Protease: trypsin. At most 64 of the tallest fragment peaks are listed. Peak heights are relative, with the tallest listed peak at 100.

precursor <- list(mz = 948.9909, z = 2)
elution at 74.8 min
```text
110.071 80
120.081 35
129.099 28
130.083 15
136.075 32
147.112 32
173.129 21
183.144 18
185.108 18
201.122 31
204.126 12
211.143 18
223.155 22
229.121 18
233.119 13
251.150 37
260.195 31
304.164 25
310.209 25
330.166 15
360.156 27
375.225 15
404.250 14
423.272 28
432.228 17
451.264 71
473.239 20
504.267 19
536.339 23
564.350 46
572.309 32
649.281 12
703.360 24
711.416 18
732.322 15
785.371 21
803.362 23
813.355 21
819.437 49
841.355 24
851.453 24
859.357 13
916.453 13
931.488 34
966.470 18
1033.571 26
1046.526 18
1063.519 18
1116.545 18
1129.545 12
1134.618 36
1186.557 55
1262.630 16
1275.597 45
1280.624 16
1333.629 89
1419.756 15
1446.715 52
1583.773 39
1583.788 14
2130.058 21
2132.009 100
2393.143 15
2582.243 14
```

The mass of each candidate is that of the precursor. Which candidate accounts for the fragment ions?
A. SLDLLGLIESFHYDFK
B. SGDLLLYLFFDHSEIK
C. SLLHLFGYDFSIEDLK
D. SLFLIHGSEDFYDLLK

Answer C: SLLHLFGYDFSIEDLK.

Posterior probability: 99%
Fragment matches:
immonium H: 110.071
immonium F: 120.081
immonium Y: 136.075
y(1)+: 147.112
a(2)+: 173.129
b(2)+: 201.122
int(LH-CO): 223.155
int(LH): 251.150
y(2)+: 260.195
int(SIE): 330.166
y(3)+: 375.225
a(4)+: 423.272
b(4)+: 451.264
y(4)+: 504.267
b(5)+: 564.350
b(6)+: 711.416
y(7)+: 851.453
b(8)+: 931.488
y(8)+: 966.470
b(9)+: 1046.526
y(9)+: 1129.545
y(10)+: 1186.557
b(11)-H2O+: 1262.630
b(11)+: 1280.624
y(11)+: 1333.629
y(12)+: 1446.715
y(13)+: 1583.773